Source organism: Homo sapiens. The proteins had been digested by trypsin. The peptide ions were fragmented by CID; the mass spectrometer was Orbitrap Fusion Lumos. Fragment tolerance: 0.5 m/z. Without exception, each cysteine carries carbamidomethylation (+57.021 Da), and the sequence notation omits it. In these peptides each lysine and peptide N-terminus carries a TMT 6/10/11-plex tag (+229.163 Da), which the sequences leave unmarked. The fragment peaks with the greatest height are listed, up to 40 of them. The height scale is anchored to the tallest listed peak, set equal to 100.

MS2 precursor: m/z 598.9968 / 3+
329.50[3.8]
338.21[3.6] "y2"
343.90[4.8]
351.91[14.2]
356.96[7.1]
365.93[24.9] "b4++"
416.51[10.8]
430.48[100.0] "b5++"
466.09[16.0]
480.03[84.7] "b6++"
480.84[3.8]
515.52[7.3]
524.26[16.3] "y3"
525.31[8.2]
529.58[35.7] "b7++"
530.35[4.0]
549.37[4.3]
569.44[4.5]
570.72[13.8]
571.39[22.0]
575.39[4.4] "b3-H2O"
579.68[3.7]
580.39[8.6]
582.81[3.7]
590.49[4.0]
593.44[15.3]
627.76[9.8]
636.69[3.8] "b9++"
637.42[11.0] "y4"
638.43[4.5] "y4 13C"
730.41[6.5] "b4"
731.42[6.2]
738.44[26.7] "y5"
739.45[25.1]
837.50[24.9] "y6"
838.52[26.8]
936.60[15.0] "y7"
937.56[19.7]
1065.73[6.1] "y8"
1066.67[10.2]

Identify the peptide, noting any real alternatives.
#1 VYTHEVVTLWYR	secure

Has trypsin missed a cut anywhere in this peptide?
None present.

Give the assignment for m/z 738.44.
Peak m/z 738.44 -> y5: the last 5 residues (TLWYR), charge 1+.

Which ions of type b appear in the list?
b4, b5, b6, b7 and b9.

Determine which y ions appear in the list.
y2, y3, y4, y5, y6, y7 and y8.